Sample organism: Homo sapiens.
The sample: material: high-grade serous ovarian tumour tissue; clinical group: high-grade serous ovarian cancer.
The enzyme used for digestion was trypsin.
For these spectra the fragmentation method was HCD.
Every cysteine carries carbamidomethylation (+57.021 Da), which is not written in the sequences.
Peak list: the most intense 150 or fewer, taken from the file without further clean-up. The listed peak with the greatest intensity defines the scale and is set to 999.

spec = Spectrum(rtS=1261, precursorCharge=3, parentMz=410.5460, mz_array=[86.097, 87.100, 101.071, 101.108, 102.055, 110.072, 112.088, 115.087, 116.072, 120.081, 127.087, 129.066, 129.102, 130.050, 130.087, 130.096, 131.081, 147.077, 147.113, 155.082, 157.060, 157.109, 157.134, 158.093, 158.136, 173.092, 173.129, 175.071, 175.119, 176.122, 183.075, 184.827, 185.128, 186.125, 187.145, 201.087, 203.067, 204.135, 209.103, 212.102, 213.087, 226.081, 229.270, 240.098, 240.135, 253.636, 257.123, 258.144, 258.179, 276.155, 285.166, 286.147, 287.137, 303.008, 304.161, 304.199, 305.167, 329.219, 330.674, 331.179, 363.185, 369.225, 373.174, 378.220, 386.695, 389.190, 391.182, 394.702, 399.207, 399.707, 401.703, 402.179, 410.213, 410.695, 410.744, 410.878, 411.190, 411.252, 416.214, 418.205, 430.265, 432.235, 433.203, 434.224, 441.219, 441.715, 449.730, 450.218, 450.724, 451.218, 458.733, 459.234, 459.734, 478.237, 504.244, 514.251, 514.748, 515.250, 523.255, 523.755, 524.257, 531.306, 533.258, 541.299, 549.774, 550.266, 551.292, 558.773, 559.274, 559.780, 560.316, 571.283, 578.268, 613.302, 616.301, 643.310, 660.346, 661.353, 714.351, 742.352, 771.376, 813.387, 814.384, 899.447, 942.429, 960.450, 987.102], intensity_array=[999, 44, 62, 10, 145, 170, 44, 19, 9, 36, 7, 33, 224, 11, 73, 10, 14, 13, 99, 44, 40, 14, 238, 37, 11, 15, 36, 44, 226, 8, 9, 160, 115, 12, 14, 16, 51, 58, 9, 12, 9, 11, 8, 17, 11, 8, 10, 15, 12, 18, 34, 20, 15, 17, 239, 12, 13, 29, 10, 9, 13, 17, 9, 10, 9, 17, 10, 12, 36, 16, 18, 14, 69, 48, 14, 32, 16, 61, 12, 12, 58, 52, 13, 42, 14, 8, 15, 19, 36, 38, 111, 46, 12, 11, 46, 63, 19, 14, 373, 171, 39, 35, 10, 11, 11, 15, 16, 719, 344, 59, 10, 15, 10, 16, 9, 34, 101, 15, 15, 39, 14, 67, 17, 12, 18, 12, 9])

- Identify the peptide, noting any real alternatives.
  - LAEQQRAEER (99%)

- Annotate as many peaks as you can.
  y1 = 175.119 | y2 = 304.161 | y3 = 433.203 | y4 = 504.244 | y5 = 660.346 | y5^2+ = 330.674 | y6^2+ = 394.702 | y7^2+ = 458.733 | y8^2+ = 523.255 | y9^2+ = 558.773 | b2 = 185.128 | y1-18 = 157.109 | y1-17 = 158.093 | y2-17 = 287.137 | y5-17 = 643.310 | y6-17 = 771.376 | y7-18^2+ = 449.730 | y7-17^2+ = 450.218 | y8-18^2+ = 514.251 | y9-17^2+ = 550.266 | a2 = 157.134 | internal AE-28 = 173.092 | internal AE-18 = 183.075 | internal AE = 201.087 | internal QQ = 257.123 | internal QR = 285.166 | imm(L/I) = 86.097 | imm(Q) = 101.071 | imm(E) = 102.055 | imm(R-17) = 112.088 | imm(L/I) 13C = 87.100 | a2 13C = 158.136 | y1 13C = 176.122 | y2 13C = 305.167 | y7^2+ 13C = 459.234 | y7^2+ 13C2 = 459.734 | y8-18^2+ 13C = 514.748 | y8-18^2+ 13C2 = 515.250 | y8^2+ 13C = 523.755 | y8^2+ 13C2 = 524.257 | y9^2+ 13C = 559.274 | y9^2+ 13C2 = 559.780 | y5 13C = 661.353

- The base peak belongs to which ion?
  m/z 86.097 is imm(L/I): the immonium ion of leucine or isoleucine.

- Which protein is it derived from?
  Plectin (PLEC, Q15149), residues 1487 to 1496.

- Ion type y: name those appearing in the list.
  y1, y2, y3, y4, y5, y6, y7, y8 and y9.

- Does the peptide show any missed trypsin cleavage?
  Yes, 1: after R6.